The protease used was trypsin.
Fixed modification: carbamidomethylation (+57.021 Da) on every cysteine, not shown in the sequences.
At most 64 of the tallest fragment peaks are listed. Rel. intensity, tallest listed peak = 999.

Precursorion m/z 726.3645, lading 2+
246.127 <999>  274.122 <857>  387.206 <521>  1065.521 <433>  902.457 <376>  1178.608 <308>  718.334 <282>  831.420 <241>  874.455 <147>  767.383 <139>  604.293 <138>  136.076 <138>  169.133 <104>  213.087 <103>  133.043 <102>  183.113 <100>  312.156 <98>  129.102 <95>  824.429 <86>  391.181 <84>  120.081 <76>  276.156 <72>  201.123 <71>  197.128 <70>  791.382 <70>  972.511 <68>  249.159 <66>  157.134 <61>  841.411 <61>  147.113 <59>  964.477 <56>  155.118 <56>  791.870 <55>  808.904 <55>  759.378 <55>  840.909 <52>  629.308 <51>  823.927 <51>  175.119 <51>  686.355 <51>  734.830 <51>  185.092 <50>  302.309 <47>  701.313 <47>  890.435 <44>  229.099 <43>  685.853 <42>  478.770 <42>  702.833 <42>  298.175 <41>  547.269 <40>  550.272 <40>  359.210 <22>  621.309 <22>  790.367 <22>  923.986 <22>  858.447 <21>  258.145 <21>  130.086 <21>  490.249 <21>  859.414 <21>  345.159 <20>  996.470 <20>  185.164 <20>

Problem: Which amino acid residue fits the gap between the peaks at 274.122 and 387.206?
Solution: The gap is 113.084, which matches leucine or isoleucine (L/I), residue mass 113.084.

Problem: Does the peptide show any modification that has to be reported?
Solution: No modifications to list.

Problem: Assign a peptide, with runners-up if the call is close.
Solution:
  CLLYAINGGVDEK (prob. 0.99)

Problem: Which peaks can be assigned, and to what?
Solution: 147.113 is y(1) | 276.156 is y(2) | 391.181 is y(3) | 490.249 is y(4) | 547.269 is y(5) | 604.293 is y(6) | 718.334 is y(7) | 831.420 is y(8) | 902.457 is y(9) | 1065.521 is y(10) | 1178.608 is y(11) | 274.122 is b(2) | 387.206 is b(3) | 550.272 is b(4) | 621.309 is b(5) | 129.102 is y(1)-18 | 130.086 is y(1)-17 | 258.145 is y(2)-18 | 701.313 is y(7)-17 | 133.043 is a(1) | 246.127 is a(2) | 359.210 is a(3) | 136.076 is Imm-Y

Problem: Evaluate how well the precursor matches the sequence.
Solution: The error is +1.3 ppm, given a calculated m/z of 726.3636.